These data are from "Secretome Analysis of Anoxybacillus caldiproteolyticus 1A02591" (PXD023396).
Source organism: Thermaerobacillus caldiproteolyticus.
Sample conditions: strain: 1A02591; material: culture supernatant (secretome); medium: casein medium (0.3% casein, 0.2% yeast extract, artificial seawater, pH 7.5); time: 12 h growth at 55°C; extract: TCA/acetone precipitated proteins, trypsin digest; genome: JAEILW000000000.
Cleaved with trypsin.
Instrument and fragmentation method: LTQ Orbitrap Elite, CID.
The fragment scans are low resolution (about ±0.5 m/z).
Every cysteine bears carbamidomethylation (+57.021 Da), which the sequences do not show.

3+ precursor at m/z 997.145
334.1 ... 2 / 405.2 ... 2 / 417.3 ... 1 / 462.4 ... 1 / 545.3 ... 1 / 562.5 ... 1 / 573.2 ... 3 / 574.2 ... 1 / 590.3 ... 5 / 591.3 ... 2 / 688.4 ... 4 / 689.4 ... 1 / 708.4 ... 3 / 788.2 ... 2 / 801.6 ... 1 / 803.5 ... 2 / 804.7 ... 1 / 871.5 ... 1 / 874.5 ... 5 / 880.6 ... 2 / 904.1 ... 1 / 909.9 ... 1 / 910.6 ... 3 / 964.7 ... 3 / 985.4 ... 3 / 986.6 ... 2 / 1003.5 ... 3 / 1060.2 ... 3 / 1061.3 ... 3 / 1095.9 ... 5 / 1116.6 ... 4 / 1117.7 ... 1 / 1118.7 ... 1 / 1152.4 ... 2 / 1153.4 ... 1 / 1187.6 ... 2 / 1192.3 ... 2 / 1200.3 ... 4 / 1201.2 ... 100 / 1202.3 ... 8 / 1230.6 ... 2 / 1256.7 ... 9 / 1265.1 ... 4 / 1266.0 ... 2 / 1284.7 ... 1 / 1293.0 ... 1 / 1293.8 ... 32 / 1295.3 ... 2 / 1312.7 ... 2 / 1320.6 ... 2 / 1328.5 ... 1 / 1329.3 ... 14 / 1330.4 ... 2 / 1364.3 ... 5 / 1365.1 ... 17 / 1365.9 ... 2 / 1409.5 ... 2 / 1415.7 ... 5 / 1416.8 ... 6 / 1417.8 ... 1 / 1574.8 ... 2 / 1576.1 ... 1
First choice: VYAAGQPIAMTGGHGYPMAIEADGVDEIR - secure
Molecular formula: C130H201N35O42S2
Cleavages seen: 11 of 28
Protein match: Imidazolonepropionase-like amidohydrolase (HNR31_002376, A0A7W0BYD6)
Protein positions: 131-159
Protein's organism: Thermaerobacillus caldiproteolyticus
Identified fragments: y6 688.4 | y7 803.5 | y8 874.5 | y9 1003.5 | y10 1116.6 | y13 1415.7 | y13++ 708.4 | y20++ 1060.2 | y21++ 1095.9 | y27++ 1364.3 | b3 334.1 | b6 590.3 | b16 1574.8 | b16++ 788.2 | b6-NH3 573.2 | b6-NH3 iso1 574.2 | b6 iso1 591.3 | y6 iso1 689.4 | y7 iso1 804.7 | y10 iso1 1117.7